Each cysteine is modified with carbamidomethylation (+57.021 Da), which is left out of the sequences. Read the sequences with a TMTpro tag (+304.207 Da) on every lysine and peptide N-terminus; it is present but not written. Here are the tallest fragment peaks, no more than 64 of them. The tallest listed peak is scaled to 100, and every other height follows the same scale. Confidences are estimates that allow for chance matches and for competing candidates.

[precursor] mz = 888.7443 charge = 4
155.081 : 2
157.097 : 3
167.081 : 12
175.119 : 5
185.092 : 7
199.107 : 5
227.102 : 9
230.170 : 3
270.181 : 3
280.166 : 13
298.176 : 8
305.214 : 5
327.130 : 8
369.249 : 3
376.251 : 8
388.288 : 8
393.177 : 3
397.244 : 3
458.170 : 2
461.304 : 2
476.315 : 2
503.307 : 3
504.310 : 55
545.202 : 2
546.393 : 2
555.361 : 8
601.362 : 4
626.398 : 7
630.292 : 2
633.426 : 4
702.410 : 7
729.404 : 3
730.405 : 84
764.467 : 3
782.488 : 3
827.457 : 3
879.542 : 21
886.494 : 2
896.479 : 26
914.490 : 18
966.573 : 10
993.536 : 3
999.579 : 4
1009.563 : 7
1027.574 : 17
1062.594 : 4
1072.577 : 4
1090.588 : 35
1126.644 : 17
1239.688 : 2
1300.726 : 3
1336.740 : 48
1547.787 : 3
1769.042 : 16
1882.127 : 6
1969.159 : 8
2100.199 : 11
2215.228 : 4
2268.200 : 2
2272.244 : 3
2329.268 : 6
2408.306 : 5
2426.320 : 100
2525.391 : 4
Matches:
#1 AQPEPSLVPGGDMSLKPLCSPGVAPALVR - 99%
Formula: C145[13C]14H265N37[15N]4O45S2; Precursor mass error: -0.6 ppm; Explained intensity: 73%; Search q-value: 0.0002; Source protein: SH2 domain containing 5 (Sh2d5, A0A096MJD8); Position in protein: 211-239; Protein's organism: Rattus norvegicus; Observed mass: 3550.948 Da; Residues the ladder does not order: L18-C19, G22-V23, P25-V28
Interpreted peaks: int(PG) 155.081; int(GV) 157.097; int(PS-H2O) 167.081; y1+ 175.119; int(PS) 185.092; int(PE-CO) 199.107; int(PE) 227.102; int(PSL-H2O) 280.166; int(PSL) 298.176; tag ion 305.214; int(PGGD) 327.130; b1+ 376.251; int(PSLV) 397.244; int(PGGDM) 458.170; a2+ 476.315; b2+ 504.310; int(PGGDMS) 545.202; int(LK) 546.393; y5+ 555.361; b3+ 601.362; y6+ 626.398; int(SLK) 633.426; a4+ 702.410; b4+ 730.405; int(MSLK) 764.467; y8+ 782.488; b5+ 827.457; y9+ 879.542; a6+ 886.494; b6-H2O+ 896.479; b6+ 914.490; y10+ 966.573; a7+ 999.579; b7-H2O+ 1009.563; b7+ 1027.574; b8+ 1126.644; y12+ 1239.688; y13+ 1336.740; y14+ 1769.042; y15+ 1882.127; y16+ 1969.159; y17+ 2100.199; y18+ 2215.228; y19+ 2272.244; y20+ 2329.268; y22+ 2525.391

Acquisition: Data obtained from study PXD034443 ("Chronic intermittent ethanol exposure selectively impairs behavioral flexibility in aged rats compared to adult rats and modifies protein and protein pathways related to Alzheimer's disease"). organism=Rattus norvegicus. Sample conditions: material: hippocampus; time: young adult (8 weeks old at start); tmt mix: ethanol gavage and water gavage rats; fraction: 9. Digestion of the proteins employed trypsin. Mass spectrometer: Q Exactive HF.